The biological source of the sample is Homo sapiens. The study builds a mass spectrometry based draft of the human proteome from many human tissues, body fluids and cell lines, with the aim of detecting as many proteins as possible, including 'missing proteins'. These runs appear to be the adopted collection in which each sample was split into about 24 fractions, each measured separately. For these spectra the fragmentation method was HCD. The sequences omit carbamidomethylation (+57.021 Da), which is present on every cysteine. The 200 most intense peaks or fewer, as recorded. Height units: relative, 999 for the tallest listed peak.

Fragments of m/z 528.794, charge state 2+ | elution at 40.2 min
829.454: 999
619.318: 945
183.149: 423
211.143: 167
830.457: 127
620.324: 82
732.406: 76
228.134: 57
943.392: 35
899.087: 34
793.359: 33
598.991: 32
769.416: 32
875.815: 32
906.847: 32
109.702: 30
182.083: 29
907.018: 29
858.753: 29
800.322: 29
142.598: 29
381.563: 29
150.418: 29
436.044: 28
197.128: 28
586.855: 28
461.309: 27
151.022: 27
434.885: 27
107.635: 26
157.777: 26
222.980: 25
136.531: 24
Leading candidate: AGVPIPRSPY [90%]
Elemental formula: C49H77N13O13; Calculated monoisotopic mass: 1055.5764 Da; Matched intensity: 81%; Bonds covered: 4 of 9; Residues the ladder does not order: A1-V3, P6-P9
Ion assignments:
- y1, 182.083
- y5, 619.318
- y6, 732.406
- y7, 829.454
- b3, 228.134
- internal PI-28, 183.149
- internal VP, 197.128
- internal PI, 211.143
- y5 iso1, 620.324
- y7 iso1, 830.457